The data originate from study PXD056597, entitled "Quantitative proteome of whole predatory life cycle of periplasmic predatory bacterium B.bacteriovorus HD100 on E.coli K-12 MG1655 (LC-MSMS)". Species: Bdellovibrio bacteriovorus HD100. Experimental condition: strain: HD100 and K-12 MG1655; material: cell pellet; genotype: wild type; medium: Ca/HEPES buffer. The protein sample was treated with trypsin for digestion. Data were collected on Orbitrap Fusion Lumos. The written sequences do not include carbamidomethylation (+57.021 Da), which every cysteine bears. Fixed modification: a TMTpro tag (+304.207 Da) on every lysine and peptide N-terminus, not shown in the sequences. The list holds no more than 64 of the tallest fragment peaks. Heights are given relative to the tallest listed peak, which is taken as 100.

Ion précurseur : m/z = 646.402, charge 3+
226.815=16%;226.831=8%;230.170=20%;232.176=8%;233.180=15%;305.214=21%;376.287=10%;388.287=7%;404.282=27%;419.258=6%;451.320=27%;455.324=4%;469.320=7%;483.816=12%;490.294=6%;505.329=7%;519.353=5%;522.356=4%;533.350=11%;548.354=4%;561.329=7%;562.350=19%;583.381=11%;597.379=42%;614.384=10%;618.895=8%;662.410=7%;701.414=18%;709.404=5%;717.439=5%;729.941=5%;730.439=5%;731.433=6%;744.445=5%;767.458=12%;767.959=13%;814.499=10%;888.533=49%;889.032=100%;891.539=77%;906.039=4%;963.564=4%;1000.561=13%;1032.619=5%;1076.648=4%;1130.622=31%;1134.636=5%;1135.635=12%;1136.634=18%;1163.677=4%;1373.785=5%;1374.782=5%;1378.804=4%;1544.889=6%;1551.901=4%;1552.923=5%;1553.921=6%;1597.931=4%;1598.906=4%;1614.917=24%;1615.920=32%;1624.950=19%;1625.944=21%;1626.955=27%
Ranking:
1. VTKGELSYK [99%]
Theoretical neutral mass: 1936.1815 Da | Matched intensity: 23% | Bonds covered: 7 of 8 | Protein match: Probable transcriptional regulatory protein Bd1964 (Bd1964, P62033) | Location: 189-197 | Organism: Bdellovibrio bacteriovorus | Observed mass: 1936.184 Da | Order taken from the database: G4-E5
Ion assignments:
226.815=16% "unknown";226.831=8% "unknown";230.170=20% "unknown";232.176=8% "unknown";233.180=15% "unknown";305.214=21% "cleaved tag";376.287=10% "a1";388.287=7% "unknown";404.282=27% "b1";419.258=6% "unknown";451.320=27% "y1";455.324=4% "unknown";469.320=7% "b3(2+)";483.816=12% "unknown";490.294=6% "unknown";505.329=7% "b2";519.353=5% "unknown";522.356=4% "unknown";533.350=11% "unknown";548.354=4% "unknown";561.329=7% "unknown";562.350=19% "b5(2+)";583.381=11% "unknown";597.379=42% "unknown";614.384=10% "y2";618.895=8% "b6(2+)";662.410=7% "b7(2+)";701.414=18% "y3";709.404=5% "unknown";717.439=5% "unknown";729.941=5% "unknown";730.439=5% "unknown";731.433=6% "unknown";744.445=5% "unknown";767.458=12% "y8(2+)";767.959=13% "y8(2+) M+1";814.499=10% "y4";888.533=49% "unknown";889.032=100% "unknown";891.539=77% "unknown";906.039=4% "unknown";963.564=4% "unknown";1000.561=13% "y6";1032.619=5% "unknown";1076.648=4% "unknown";1130.622=31% "unknown";1134.636=5% "unknown";1135.635=12% "unknown";1136.634=18% "unknown";1163.677=4% "unknown";1373.785=5% "unknown";1374.782=5% "unknown";1378.804=4% "unknown";1544.889=6% "unknown";1551.901=4% "unknown";1552.923=5% "unknown";1553.921=6% "unknown";1597.931=4% "unknown";1598.906=4% "unknown";1614.917=24% "unknown";1615.920=32% "unknown";1624.950=19% "unknown";1625.944=21% "unknown";1626.955=27% "unknown"